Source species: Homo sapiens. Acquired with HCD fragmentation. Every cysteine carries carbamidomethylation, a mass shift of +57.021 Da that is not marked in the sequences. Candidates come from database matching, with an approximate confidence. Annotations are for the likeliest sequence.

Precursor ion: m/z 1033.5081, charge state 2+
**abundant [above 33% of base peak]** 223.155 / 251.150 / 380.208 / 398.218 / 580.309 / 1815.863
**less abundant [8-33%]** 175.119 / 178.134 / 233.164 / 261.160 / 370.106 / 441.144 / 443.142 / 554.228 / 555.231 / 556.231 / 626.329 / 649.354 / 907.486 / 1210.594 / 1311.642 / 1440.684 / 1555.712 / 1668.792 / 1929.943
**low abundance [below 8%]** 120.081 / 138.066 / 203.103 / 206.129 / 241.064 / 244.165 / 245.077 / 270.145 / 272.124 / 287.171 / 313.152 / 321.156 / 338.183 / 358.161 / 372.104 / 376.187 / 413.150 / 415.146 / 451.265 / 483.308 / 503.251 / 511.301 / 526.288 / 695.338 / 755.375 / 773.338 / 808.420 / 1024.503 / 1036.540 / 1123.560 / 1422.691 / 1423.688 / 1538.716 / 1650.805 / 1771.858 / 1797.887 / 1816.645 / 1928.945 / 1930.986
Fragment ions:
| m/z | ion |
|---|---|
| 175.119 | y1 |
| 338.183 | y2 |
| 451.265 | y3 |
| 580.309 | y4 |
| 695.338 | y5 |
| 808.420 | y6 |
| 907.486 | y7 |
| 1036.540 | y8 |
| 1123.560 | y9 |
| 1210.594 | y10 |
| 1311.642 | y11 |
| 1440.684 | y12 |
| 1555.712 | y13 |
| 1668.792 | y14 |
| 1815.863 | y15 |
| 1928.945 | y16 |
| 251.150 | b2 |
| 398.218 | b3 |
| 511.301 | b4 |
| 626.329 | b5 |
| 755.375 | b6 |
| 321.156 | y2-NH3 |
| 380.208 | b3-H2O |
| 223.155 | a2 |
| 483.308 | a4 |
| 1024.503 | precursor-H2O^2+ |
| 233.164 | internal LF-CO |
| 245.077 | internal DE |
| 261.160 | internal LF |
| 358.161 | internal IDE |
| 376.187 | internal FID |
| 120.081 | immonium F |
| 1929.943 | y16 isotope |
First choice: HLFIDETSSEVLDELYR
Est. probability: 0.99
Competing matches: none in contention
Molecular formula: C92H140N22O32
Calculated monoisotopic mass: 2065.0004 Da
Share of listed intensity explained: 73%
Source protein: Tumor necrosis factor alpha-induced protein 8-like protein 2 (TNFAIP8L2, Q6P589)
Residues: 28-44
Neutral mass: 2065.002 Da
Order not shown by the fragments: none